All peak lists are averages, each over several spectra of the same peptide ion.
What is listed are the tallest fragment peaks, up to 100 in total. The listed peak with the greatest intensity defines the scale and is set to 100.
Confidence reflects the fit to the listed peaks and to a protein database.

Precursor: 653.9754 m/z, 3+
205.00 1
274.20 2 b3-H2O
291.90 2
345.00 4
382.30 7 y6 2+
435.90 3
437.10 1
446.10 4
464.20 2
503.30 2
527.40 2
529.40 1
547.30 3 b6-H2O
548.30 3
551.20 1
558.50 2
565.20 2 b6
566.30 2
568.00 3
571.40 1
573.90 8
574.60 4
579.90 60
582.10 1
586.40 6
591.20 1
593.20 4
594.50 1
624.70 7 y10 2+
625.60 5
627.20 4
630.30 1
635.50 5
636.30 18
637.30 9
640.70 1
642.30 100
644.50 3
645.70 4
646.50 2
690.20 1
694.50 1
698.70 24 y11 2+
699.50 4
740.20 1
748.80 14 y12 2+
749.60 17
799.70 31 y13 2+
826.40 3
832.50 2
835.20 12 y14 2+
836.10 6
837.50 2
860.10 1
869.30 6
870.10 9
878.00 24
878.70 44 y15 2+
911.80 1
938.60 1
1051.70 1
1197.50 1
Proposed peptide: GFSATTFDELQKPM(ox)SER, high, 99%
Modified residues: oxidation on M14
Monoisotopic mass: 1958.9044 Da
Share of listed intensity explained: 29%
Backbone bonds with an ion: 7 of 16
Protein match: Probable deoxycholate-binding periplasmic protein YgiS (ygiS, Q46863)
Protein positions: 342-358
Order taken from the database: G1-F2, D8-Q11, K12-R17

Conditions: The sample was prepared from Escherichia coli. Fragmentation was carried out by CID. Fragment masses are of low resolution, good to about 0.5 m/z.